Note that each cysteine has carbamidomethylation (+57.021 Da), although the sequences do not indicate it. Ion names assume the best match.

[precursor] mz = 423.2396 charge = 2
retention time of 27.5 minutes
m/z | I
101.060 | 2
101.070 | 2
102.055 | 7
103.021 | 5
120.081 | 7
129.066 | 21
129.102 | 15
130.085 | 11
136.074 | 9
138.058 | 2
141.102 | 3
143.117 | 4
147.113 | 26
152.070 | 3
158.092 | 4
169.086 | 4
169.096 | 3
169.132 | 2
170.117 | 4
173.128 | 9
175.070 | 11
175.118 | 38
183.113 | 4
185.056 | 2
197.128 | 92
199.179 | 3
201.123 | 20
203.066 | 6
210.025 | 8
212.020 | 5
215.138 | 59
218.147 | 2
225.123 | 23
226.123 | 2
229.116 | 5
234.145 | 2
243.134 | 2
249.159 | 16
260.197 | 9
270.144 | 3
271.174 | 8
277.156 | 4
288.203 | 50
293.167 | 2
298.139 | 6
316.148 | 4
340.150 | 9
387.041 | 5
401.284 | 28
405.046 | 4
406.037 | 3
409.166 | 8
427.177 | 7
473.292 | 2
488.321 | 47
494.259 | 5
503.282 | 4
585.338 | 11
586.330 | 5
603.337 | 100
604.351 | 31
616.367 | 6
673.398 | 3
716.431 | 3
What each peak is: 102.055 a1 | 158.092 y1-NH3 | 173.128 int. SI-CO | 175.070 int. DS-CO | 175.118 y1 | 183.113 int. SI-H2O | 185.056 int. DS-H2O | 201.123 int. SI | 203.066 int. DS | 215.138 a2 | 225.123 b2-H2O | 229.116 int. ID | 243.134 b2 | 271.174 y2-NH3 | 288.203 y2 | 293.167 y5-H2O(2+) | 298.139 int. IDS-H2O | 316.148 int. IDS | 340.150 b3-H2O | 401.284 y3 | 427.177 b4-H2O | 488.321 y4 | 585.338 y5-H2O | 586.330 y5-NH3 | 603.337 y5 | 716.431 y6
Candidate: EIDSILR (prob. 0.99)
Mods: none | Elemental formula: C36H64N10O13 | Mass error: -0.9 ppm | Intensity explained: 58% | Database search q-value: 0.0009 | Taxon: Bacillus subtilis | Observed mass: 844.465 Da | Residues the ladder does not order: none

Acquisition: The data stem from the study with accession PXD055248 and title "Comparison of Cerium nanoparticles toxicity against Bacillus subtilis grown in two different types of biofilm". Organism of origin: Bacillus subtilis. Sample conditions: strain: NCIB3610. Digested with trypsin. Spectrometer: Q Exactive.